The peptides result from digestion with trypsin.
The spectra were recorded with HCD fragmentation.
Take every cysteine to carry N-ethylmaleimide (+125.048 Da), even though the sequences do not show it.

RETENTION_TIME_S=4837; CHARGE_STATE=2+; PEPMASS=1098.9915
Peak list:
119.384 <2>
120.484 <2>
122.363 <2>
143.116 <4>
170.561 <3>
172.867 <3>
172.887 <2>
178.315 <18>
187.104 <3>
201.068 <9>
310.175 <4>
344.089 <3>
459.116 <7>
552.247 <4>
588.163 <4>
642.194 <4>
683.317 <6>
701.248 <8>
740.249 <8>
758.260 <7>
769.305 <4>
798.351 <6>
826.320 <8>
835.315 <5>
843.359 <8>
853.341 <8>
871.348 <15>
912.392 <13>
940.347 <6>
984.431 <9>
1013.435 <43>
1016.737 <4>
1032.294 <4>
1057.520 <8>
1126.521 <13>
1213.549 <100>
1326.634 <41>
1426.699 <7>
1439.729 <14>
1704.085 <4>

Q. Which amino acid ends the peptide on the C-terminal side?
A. Lysine (K).

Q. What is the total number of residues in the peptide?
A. Length: 18 residues.

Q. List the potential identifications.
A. GLCDDELISITNDNQMYK, 0.99

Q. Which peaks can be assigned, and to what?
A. y2 = 310.175 | y5 = 683.317 | y6 = 798.351 | y7 = 912.392 | y8 = 1013.435 | y9 = 1126.521 | y10 = 1213.549 | y11 = 1326.634 | y12 = 1439.729 | b6 = 758.260 | b7 = 871.348 | b8 = 984.431 | y4-NH3 = 552.247 | b6-H2O = 740.249 | b7-H2O = 853.341 | a2 = 143.116 | a7 = 843.359 | internal CD = 344.089 | internal CDD = 459.116 | internal CDDE = 588.163

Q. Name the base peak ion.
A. Peak m/z 1213.549 -> y10: the last 10 residues (SITNDNQMYK), charge 1+.